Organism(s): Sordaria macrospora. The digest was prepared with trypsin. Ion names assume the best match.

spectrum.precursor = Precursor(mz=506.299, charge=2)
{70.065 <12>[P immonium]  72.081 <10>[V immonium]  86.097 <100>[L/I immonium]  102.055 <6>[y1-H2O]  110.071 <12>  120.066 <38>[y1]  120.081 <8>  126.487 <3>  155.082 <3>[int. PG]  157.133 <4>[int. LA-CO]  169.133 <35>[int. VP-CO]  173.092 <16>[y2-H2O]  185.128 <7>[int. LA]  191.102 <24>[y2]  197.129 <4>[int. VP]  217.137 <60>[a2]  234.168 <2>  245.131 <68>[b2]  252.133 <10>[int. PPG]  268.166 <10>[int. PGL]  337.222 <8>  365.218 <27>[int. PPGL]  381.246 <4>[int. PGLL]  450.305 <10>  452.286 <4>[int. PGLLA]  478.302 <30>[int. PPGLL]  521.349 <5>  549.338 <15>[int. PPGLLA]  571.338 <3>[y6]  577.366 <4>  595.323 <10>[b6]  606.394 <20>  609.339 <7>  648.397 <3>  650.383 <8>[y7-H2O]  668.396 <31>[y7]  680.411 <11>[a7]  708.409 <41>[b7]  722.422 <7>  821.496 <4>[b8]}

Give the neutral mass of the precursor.
1010.583 Da = 2 × (m/z − 1.00728).

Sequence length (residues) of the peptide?
Its length is 10 residues.

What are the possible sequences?
LMVPPGLLAT, very strong

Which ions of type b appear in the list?
b2, b6, b7 and b8.

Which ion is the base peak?
That's L/I immonium at m/z 86.097, in other words the immonium ion of leucine or isoleucine.